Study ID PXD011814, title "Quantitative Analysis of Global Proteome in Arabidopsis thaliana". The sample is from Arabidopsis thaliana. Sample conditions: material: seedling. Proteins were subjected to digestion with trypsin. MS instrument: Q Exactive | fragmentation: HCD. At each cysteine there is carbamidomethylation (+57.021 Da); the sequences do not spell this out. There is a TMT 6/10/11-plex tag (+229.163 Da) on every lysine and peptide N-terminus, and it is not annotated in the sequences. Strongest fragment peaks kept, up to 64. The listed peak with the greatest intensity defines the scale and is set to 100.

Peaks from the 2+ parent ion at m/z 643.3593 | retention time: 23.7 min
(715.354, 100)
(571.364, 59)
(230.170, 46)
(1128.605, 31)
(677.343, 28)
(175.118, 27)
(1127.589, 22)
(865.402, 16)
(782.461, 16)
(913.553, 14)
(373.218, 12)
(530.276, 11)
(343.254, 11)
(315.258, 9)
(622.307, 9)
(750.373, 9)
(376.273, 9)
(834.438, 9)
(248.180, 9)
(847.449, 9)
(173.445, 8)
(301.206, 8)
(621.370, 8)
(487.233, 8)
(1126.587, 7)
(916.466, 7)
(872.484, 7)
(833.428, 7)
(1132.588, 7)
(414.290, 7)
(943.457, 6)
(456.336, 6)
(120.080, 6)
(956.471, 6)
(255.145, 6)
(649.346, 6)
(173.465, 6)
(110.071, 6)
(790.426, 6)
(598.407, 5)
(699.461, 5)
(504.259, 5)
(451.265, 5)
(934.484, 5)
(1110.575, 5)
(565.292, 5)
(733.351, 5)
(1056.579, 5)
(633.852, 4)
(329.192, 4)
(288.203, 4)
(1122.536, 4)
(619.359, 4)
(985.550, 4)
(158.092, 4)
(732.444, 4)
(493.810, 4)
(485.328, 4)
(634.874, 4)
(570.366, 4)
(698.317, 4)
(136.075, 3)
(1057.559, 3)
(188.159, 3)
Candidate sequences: {"ILDPNPMTR": "95%"}
PTMs: only the fixed ones | Elemental formula: C53[13C]4H97N14[15N]O16S | Error: -1.7 ppm | Matched intensity: 43% | Bond coverage: 5 of 8 | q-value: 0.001 | Precursor neutral mass: 1284.704 Da | Order not shown by the fragments: P4-N5, P6-T8
Peaks accounted for:
(715.354, 100) [y6]
(571.364, 59) [b3]
(230.170, 46) [cleaved tag]
(1128.605, 31) [n/a]
(677.343, 28) [n/a]
(175.118, 27) [y1]
(1127.589, 22) [n/a]
(865.402, 16) [n/a]
(782.461, 16) [b5]
(913.553, 14) [n/a]
(373.218, 12) [n/a]
(530.276, 11) [n/a]
(343.254, 11) [b1]
(315.258, 9) [a1]
(622.307, 9) [n/a]
(750.373, 9) [n/a]
(376.273, 9) [n/a]
(834.438, 9) [n/a]
(248.180, 9) [n/a]
(847.449, 9) [n/a]
(173.445, 8) [n/a]
(301.206, 8) [n/a]
(621.370, 8) [n/a]
(487.233, 8) [y4-NH3]
(1126.587, 7) [n/a]
(916.466, 7) [n/a]
(872.484, 7) [n/a]
(833.428, 7) [n/a]
(1132.588, 7) [n/a]
(414.290, 7) [n/a]
(943.457, 6) [y8]
(456.336, 6) [b2]
(120.080, 6) [n/a]
(956.471, 6) [n/a]
(255.145, 6) [n/a]
(649.346, 6) [n/a]
(173.465, 6) [n/a]
(110.071, 6) [n/a]
(790.426, 6) [n/a]
(598.407, 5) [n/a]
(699.461, 5) [n/a]
(504.259, 5) [y4]
(451.265, 5) [n/a]
(934.484, 5) [n/a]
(1110.575, 5) [n/a]
(565.292, 5) [n/a]
(733.351, 5) [n/a]
(1056.579, 5) [n/a]
(633.852, 4) [n/a]
(329.192, 4) [n/a]
(288.203, 4) [n/a]
(1122.536, 4) [n/a]
(619.359, 4) [n/a]
(985.550, 4) [n/a]
(158.092, 4) [y1-NH3]
(732.444, 4) [n/a]
(493.810, 4) [n/a]
(485.328, 4) [n/a]
(634.874, 4) [n/a]
(570.366, 4) [n/a]
(698.317, 4) [n/a]
(136.075, 3) [n/a]
(1057.559, 3) [n/a]
(188.159, 3) [n/a]
Apparently also in the isolation window: AIALTVDTPR [z=2] - y3 373.22, b2 414.29, b3 485.33, b5 699.46, y8 872.48, b7 913.55